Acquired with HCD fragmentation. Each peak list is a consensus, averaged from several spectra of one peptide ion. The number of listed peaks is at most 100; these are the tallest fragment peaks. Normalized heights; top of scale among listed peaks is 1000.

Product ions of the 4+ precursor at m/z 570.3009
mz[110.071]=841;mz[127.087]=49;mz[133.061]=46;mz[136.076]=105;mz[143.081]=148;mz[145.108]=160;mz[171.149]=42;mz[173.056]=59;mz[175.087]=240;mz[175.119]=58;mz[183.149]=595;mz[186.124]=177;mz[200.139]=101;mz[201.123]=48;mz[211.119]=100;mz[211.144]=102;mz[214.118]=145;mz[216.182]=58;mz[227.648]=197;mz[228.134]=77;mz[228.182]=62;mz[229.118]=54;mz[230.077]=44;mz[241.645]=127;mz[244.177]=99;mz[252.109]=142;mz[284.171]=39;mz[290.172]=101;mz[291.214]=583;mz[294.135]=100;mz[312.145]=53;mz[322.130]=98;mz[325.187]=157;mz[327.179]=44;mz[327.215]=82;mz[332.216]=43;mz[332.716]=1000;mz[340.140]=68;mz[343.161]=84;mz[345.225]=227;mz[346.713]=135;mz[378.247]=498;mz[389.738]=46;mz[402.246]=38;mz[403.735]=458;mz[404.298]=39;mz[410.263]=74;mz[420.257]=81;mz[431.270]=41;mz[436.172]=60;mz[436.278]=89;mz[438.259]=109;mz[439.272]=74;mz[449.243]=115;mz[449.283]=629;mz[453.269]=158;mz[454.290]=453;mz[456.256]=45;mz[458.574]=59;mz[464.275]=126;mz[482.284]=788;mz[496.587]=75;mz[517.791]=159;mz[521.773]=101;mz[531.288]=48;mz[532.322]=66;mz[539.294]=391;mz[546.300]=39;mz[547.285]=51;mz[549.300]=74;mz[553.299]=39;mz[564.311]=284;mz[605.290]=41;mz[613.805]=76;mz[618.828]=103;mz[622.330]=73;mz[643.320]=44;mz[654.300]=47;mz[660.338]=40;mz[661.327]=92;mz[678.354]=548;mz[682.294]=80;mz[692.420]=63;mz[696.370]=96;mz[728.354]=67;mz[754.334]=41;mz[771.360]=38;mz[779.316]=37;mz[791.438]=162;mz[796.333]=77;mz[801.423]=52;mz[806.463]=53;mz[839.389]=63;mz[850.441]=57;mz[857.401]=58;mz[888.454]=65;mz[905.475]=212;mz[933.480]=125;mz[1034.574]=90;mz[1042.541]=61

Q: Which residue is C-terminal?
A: It is lysine (K).

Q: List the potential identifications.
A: [+144.1021]-VTHPINVEW[+15.9949]HNINDASK[+144.1021] (confidence 99%)

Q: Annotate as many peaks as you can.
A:
291.21  y1
378.25  y2
449.28  y3
564.31  y4
678.35  y5
791.44  y6
905.48  y7
1042.54  y8
521.77  y8^2
244.18  b1
345.23  b2
482.28  b3
241.65  b3^2
290.17  b4^2
692.42  b5
346.71  b5^2
806.46  b6
403.74  b6^2
453.27  b7^2
1034.57  b8
517.79  b8^2
618.83  b9^2
458.57  b10^3
496.59  b11^3
431.27  y3-18
546.30  y4-18
547.29  y4-17
660.34  y5-18
661.33  y5-17
888.45  y7-17
613.81  y9-18^2
728.35  y11-17^2
327.22  b2-18
464.28  b3-18
216.18  a1
454.29  a3
183.15  internal PI-28
186.12  internal NV-28
200.14  internal IN-28
201.12  internal VE-28
211.14  internal PI
214.12  internal NV
228.13  internal IN
229.12  internal VE
230.08  internal ND
252.11  internal HN
312.15  internal W[+15.9949]H-28
325.19  internal PIN
340.14  internal W[+15.9949]H
343.16  internal NVE
553.30  internal PINVE
110.07  Imm-H
145.11  intact tag

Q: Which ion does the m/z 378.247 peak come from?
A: m/z 378.247 corresponds to y2, i.e. the last 2 residues (SK), charge 1+.

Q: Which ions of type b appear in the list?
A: b1, b2, b3, b4, b5, b6, b7, b8, b9, b10 and b11.

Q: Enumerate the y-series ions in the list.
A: y1, y2, y3, y4, y5, y6, y7 and y8.